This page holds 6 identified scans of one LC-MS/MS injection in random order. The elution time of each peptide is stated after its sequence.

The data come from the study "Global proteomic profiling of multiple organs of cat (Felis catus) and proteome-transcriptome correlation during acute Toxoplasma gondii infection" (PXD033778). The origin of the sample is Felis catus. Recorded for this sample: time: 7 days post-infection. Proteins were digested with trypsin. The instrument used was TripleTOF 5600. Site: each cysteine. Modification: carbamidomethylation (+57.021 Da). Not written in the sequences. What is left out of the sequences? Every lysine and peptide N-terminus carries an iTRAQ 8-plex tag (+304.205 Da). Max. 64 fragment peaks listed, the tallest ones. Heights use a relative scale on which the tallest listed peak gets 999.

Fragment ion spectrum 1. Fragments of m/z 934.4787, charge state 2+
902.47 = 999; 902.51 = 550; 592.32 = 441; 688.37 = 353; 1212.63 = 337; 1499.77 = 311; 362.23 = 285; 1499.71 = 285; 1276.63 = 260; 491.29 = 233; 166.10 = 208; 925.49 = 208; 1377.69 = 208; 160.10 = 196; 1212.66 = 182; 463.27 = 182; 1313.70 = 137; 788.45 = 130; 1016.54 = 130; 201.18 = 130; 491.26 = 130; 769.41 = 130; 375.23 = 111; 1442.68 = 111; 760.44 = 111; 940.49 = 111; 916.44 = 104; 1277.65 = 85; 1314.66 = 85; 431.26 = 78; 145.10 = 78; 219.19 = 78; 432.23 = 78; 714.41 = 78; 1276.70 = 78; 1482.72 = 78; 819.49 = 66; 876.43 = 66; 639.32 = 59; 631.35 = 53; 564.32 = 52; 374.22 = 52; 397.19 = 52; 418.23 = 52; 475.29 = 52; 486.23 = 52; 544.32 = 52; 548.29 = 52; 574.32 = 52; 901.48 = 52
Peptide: GETPVNSTM[Oxidation]SIGQAR
Conf.: 99%
Ions assigned: {"902.47": "y(9)-CH4SO", "902.51": "b(6)", "592.32": "b(3)", "1212.63": "y(12)-CH4SO", "362.23": "b(1)", "1276.63": "y(12)", "925.49": "precursor-H2O^2+", "1377.69": "y(13)", "788.45": "b(5)", "631.35": "y(6)", "374.22": "y(3)", "544.32": "y(5)", "574.32": "b(3)-H2O"}
Recorded at 17.7 min

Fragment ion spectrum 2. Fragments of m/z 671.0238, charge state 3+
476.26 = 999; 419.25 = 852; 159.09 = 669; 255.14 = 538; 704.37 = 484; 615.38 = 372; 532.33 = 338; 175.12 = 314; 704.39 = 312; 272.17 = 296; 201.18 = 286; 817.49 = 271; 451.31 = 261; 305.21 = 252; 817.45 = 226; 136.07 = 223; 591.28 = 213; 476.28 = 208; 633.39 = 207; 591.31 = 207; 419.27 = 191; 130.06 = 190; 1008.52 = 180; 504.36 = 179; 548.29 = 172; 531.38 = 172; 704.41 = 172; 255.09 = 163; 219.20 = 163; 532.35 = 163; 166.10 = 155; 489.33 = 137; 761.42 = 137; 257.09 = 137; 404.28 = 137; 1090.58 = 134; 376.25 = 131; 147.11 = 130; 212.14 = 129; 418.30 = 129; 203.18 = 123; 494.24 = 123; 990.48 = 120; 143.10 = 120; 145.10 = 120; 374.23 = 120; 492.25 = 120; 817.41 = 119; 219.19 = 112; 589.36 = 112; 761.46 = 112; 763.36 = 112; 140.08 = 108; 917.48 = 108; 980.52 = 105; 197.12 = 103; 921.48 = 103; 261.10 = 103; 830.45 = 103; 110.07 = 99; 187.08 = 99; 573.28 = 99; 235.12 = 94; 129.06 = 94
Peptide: NLTQCSWLLDGFPR
Conf.: 90%
Ions assigned: {"476.26": "y(4)", "419.25": "b(1)", "159.09": "imm(W)", "255.14": "y(2)-NH3", "704.37": "y(6)", "615.38": "b(3)-H2O", "175.12": "y(1)", "272.17": "y(2)", "305.21": "cleaved tag", "817.45": "y(7)", "591.28": "y(5)", "633.39": "b(3)", "1008.52": "b(6)", "532.35": "b(2)", "1090.58": "y(9)", "990.48": "b(6)-H2O", "980.52": "a(6)", "921.48": "b(5)", "573.28": "y(5)-H2O"}
Recorded at 46.3 min

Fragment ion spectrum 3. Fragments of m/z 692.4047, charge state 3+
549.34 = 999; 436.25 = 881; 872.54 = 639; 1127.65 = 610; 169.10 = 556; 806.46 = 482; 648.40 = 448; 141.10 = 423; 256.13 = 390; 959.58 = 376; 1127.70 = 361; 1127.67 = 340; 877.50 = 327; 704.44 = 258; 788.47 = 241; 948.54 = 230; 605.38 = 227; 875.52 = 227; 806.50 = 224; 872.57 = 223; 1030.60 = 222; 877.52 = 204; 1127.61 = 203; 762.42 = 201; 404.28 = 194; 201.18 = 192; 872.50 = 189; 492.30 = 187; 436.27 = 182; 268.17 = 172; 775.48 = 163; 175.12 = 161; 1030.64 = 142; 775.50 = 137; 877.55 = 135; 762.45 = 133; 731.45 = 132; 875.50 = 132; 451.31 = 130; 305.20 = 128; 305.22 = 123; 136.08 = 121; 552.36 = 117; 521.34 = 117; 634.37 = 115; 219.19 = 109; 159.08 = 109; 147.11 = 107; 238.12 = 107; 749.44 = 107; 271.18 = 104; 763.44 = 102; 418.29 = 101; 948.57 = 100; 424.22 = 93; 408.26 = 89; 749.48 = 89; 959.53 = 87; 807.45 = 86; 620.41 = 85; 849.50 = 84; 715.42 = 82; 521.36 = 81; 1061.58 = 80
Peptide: MIVTGAAPASPAVLGFLR
Conf.: 99%
Ions assigned: {"549.34": "b(2)", "436.25": "b(1)", "872.54": "y(8)", "1127.65": "y(11)", "169.10": "int AP", "806.46": "b(5)", "648.40": "b(3)", "141.10": "int AP-CO", "959.58": "y(9)", "704.44": "y(6)", "788.47": "b(5)-H2O", "948.54": "b(7)", "605.38": "y(5)", "1030.60": "y(10)", "877.52": "b(6)", "492.30": "y(4)", "268.17": "int PAV", "775.48": "y(7)", "175.12": "y(1)", "731.45": "b(4)-H2O", "521.34": "a(2)", "749.44": "b(4)", "271.18": "y(2)-NH3", "408.26": "a(1)", "620.41": "a(3)"}
Recorded at 48.5 min

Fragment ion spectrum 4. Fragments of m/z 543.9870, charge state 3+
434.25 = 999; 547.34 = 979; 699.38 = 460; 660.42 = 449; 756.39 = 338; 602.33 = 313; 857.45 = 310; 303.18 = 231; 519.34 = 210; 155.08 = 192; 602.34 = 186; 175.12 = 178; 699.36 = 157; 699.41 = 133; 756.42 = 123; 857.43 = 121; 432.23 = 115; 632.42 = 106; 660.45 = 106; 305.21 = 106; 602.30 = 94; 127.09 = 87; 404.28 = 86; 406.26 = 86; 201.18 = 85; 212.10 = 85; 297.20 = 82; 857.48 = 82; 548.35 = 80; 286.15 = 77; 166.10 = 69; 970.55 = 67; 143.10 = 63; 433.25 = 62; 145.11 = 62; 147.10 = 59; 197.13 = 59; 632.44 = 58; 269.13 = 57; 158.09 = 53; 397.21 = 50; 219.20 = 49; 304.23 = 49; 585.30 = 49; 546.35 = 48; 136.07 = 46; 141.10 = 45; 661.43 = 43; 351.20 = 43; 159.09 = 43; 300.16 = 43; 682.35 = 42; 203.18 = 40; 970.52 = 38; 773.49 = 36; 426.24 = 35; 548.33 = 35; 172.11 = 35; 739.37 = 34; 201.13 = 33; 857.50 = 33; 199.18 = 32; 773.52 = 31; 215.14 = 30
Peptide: ELLLTGPGLEQR
Conf.: 99%
Ions assigned: {"434.25": "b(1)", "547.34": "b(2)", "699.38": "y(6)", "660.42": "b(3)", "756.39": "y(7)", "602.33": "y(5)", "857.45": "y(8)", "303.18": "y(2)", "519.34": "a(2)", "155.08": "int GP", "175.12": "y(1)", "632.42": "a(3)", "305.21": "cleaved tag", "127.09": "int GP-CO", "406.26": "a(1)", "212.10": "int GPG", "286.15": "y(2)-NH3", "970.55": "y(9)", "197.13": "int LT-H2O", "158.09": "y(1)-NH3", "397.21": "int PGLE", "585.30": "y(5)-NH3", "300.16": "int GLE", "682.35": "y(6)-NH3", "773.49": "b(4)", "739.37": "y(7)-NH3", "215.14": "int LT"}
Recorded at 33.7 min

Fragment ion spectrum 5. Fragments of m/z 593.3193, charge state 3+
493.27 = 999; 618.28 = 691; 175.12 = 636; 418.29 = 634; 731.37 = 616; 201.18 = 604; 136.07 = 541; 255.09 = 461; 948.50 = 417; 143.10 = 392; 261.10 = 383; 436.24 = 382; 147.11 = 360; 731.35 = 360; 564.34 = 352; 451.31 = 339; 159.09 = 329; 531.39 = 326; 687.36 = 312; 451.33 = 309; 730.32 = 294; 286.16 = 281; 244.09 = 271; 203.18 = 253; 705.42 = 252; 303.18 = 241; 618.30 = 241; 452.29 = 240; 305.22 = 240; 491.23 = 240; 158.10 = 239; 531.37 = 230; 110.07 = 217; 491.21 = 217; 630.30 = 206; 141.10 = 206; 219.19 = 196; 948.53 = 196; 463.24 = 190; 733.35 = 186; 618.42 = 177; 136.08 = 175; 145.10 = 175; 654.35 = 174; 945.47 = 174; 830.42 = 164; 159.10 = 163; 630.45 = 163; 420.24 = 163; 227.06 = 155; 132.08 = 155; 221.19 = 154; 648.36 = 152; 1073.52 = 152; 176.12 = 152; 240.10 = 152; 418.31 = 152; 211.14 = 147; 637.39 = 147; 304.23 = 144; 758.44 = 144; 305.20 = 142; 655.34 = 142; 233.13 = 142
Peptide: MGVIQDVLGEEQR
Conf.: 99%
Ions assigned: {"493.27": "b(2)", "618.28": "y(5)", "175.12": "y(1)", "731.37": "y(6)", "948.50": "b(6)", "564.34": "a(3)", "286.16": "y(2)-NH3", "705.42": "b(4)", "303.18": "y(2)", "945.47": "y(8)", "830.42": "y(7)", "1073.52": "y(9)", "176.12": "y(1) isotope"}
Recorded at 45.5 min

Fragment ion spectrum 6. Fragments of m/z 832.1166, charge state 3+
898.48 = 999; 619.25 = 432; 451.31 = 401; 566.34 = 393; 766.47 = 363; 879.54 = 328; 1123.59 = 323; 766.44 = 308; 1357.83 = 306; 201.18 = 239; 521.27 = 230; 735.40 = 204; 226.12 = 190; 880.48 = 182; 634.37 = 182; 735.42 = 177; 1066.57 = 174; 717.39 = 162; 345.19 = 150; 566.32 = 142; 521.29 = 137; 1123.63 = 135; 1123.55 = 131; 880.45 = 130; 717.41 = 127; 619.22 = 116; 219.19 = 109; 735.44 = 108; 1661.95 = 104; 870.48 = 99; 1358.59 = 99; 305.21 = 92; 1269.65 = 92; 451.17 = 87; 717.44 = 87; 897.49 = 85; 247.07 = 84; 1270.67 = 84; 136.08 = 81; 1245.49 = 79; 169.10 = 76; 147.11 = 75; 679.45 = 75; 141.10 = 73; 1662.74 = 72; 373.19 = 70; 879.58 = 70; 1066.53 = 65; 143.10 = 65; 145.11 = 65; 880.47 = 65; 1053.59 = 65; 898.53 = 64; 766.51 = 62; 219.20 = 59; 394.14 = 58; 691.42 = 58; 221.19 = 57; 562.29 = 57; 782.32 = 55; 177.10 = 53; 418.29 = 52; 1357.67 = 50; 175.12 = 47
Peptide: TDITYPAGFMDVISIDK
Conf.: 99%
Ions assigned: {"898.48": "b(5)", "619.25": "int PAGFMD", "451.31": "y(1)", "566.34": "y(2)", "766.47": "y(4)", "879.54": "y(5)", "1123.59": "b(8)", "226.12": "int PAG", "634.37": "b(3)", "735.42": "b(4)", "1066.57": "b(7)", "521.29": "b(2)", "717.41": "b(4)-H2O", "870.48": "a(5)", "247.07": "int MD", "1270.67": "b(9)", "136.08": "imm(Y)", "169.10": "int PA", "141.10": "int PA-CO", "880.47": "y(13)^2+", "394.14": "int FMD"}
Recorded at 48.2 min